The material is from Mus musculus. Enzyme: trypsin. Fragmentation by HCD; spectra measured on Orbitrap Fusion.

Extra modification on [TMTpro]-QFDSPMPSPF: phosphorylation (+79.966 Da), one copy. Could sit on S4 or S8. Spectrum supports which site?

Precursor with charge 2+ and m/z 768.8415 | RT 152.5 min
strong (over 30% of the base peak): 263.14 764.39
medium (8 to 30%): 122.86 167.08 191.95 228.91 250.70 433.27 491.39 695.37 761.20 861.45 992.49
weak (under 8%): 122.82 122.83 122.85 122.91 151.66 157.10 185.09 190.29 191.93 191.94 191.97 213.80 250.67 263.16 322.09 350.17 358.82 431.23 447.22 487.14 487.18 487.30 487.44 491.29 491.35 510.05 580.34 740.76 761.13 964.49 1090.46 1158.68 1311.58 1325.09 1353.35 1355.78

On the basis of y3 at 350.17, y4 at 447.22 and b6 at 1090.46, the site that fits is S4, not S8. The modified residue is S4: [TMTpro]-QFDS[Phospho]PMPSPF.

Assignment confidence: very strong, 99%
Explained peaks: 157.10 (int PS-CO), 167.08 (int PS-H2O), 185.09 (int PS), 263.14 (y2), 350.17 (y3), 433.27 (b1), 447.22 (y4), 580.34 (b2), 695.37 (b3), 764.39 (b4-H3PO4), 861.45 (b5-H3PO4), 992.49 (b6-H3PO4), 1090.46 (b6)